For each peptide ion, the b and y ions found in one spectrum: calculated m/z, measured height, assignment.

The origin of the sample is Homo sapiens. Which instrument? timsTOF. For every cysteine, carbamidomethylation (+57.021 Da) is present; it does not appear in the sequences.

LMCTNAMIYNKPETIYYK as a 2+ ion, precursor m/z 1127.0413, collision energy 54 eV
[310.176,96] [y2]
[405.162,30] [b3]
[473.239,84] [y3]
[586.324,99] [y4]
[687.371,100] [y5]
[691.290,55] [b6]
[822.331,74] [b7]
[913.467,100] [y7]
[935.415,62] [b8]
[1318.668,50] [y10]
[1431.752,25] [y11]

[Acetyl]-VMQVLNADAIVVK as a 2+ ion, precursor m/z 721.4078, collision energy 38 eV
[345.250,84] [y3]
[500.254,95] [b4]
[529.371,12] [y5]
[644.398,32] [y6]
[715.435,90] [y7]
[829.478,100] [y8]
[942.562,69] [y9]
[1041.630,44] [y10]
[1169.689,56] [y11]

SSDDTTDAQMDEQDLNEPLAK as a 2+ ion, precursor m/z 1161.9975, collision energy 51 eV
[428.287,60] [y4]
[506.173,47] [b5]
[557.329,74] [y5]
[607.221,49] [b6]
[671.372,16] [y6]
[722.247,27] [b7]
[784.456,100] [y7]
[793.285,69] [b8]
[899.483,42] [y8]
[921.343,31] [b9]
[1027.542,42] [y9]
[1052.384,57] [b10]
[1156.584,46] [y10]
[1271.611,33] [y11]
[1296.453,32] [b12]
[1402.652,46] [y12]

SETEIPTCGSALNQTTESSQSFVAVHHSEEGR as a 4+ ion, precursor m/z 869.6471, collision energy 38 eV
[447.172,100] [b4]
[560.256,47] [b5]
[577.258,31] [y5]
[714.317,40] [y6]
[758.357,35] [b7]
[785.374,58] [y14²⁺]
[828.890,50] [y15²⁺]
[851.375,70] [y7]
[893.411,55] [y16²⁺]
[918.387,69] [b8]
[943.935,57] [y17²⁺]
[950.444,18] [y8]
[994.459,43] [y18²⁺]
[1021.481,50] [y9]
[1058.488,24] [y19²⁺]
[1062.441,57] [b10]
[1120.549,24] [y10]
[1279.597,49] [y24²⁺]
[1360.605,62] [b13]

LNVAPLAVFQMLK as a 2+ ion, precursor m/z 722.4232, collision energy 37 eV
[228.134,40] [b2]
[327.203,100] [b3]
[391.237,52] [y3]
[398.240,21] [b4]
[495.293,53] [b5]
[519.296,36] [y4]
[608.377,20] [b6]
[666.364,11] [y5]
[679.414,18] [b7]
[765.433,39] [y6]
[836.470,5] [y7]
[949.554,37] [y8]
[1046.607,88] [y9]
[1117.644,54] [y10]
[1184.650,17] [b11]
[1216.712,51] [y11]

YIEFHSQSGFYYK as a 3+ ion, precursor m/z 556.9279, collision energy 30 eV
[310.176,55] [y2]
[473.239,72] [y3]
[490.230,32] [y8²⁺]
[553.266,60] [b4]
[558.759,95] [y9²⁺]
[598.772,76] [b10²⁺]
[632.293,82] [y10²⁺]
[677.329,80] [y5]
[696.815,51] [y11²⁺]
[753.357,88] [y12²⁺]
[764.361,62] [y6]
[777.357,38] [b6]
[892.420,100] [y7]
[905.415,55] [b7]
[979.452,52] [y8]
[1116.511,21] [y9]
[1263.579,65] [y10]

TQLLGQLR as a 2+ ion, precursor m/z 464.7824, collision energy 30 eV
[343.198,28] [b3]
[416.262,27] [y3]
[456.282,17] [b4]
[473.283,58] [y4]
[586.367,85] [y5]
[699.451,100] [y6]
[827.510,15] [y7]

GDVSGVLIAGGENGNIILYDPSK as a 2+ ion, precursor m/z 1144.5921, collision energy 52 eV
[446.225,39] [y4]
[515.246,95] [b6]
[609.288,37] [y5]
[628.330,77] [b7]
[722.372,10] [y6]
[741.414,54] [b8]
[812.451,25] [b9]
[835.456,72] [y7]
[869.473,53] [b10]
[1055.537,52] [b12]
[1233.647,100] [y11]

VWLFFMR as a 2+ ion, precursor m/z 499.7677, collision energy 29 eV
[286.155,60] [b2]
[453.228,37] [y3]
[600.296,98] [y4]
[713.380,88] [y5]
[899.460,100] [y6]

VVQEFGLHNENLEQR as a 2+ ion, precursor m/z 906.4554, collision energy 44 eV
[432.220,82] [y3]
[456.245,68] [b4]
[659.347,28] [y5]
[660.335,100] [b6]
[773.419,92] [b7]
[902.433,81] [y7]
[910.478,97] [b8]
[1039.492,83] [y8]
[1152.576,36] [y9]
[1209.597,56] [y10]
[1485.708,69] [y12]

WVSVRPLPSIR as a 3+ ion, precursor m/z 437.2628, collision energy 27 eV
[286.155,80] [b2]
[472.288,60] [y4]
[512.817,100] [y9²⁺]
[562.351,98] [y10²⁺]
[682.425,51] [y6]

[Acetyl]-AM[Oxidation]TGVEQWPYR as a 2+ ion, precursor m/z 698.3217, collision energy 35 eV
[435.235,37] [y3]
[621.314,94] [y4]
[749.373,100] [y5]
[878.416,54] [y6]
[977.484,44] [y7]
[1034.505,58] [y8]